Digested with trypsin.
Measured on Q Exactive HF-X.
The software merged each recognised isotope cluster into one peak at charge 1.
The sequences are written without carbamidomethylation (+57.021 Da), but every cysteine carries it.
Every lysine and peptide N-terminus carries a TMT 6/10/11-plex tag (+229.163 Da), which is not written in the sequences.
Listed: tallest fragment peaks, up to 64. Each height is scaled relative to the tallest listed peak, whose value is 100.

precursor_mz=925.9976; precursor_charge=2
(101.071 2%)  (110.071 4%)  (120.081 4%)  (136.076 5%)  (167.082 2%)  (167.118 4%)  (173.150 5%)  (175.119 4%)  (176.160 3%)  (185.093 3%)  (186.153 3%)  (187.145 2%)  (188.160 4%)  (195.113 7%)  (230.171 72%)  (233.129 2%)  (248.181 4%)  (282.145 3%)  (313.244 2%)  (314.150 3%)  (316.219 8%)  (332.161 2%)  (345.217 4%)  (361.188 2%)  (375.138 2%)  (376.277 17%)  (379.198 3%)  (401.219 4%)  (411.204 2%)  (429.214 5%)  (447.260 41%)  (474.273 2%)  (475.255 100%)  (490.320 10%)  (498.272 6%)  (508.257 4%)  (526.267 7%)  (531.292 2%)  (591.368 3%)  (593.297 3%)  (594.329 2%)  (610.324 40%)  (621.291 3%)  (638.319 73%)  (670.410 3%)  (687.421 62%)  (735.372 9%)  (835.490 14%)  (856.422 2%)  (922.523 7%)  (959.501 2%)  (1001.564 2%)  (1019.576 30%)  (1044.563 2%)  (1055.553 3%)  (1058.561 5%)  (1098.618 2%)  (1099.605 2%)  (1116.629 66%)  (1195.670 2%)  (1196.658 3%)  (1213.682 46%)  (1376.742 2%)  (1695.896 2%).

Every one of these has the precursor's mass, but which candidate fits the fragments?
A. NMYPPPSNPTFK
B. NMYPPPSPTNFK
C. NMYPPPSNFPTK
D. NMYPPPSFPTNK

Option: D; peptide: NMYPPPSFPTNK. Matched b and y ion counts: 10 for A, 10 for B, 10 for C and 12 for D.

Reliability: secure, 99%
Peak identities:
- y1, 376.277
- y2, 490.320
- y3, 591.368
- y5, 835.490
- y6, 922.523
- y7, 1019.576
- y8, 1116.629
- y9, 1213.682
- y10, 1376.742
- b2, 475.255
- b3, 638.319
- b4, 735.372
- y4-H2O, 670.410
- y7-H2O, 1001.564
- y8-H2O, 1098.618
- y8-NH3, 1099.605
- y9-H2O, 1195.670
- y9-NH3, 1196.658
- b3-NH3, 621.291
- a1, 316.219
- a2, 447.260
- a3, 610.324
- int(PS-H2O), 167.082
- int(PP-CO), 167.118
- int(PS), 185.093
- int(PP), 195.113
- int(PPS), 282.145
- int(PSF-H2O), 314.150
- int(PSF), 332.161
- int(PPPS), 379.198
- int(PPSF), 429.214
- int(PPPSF), 526.267
- imm F, 120.081
- imm Y, 136.076
- cleaved tag, 230.171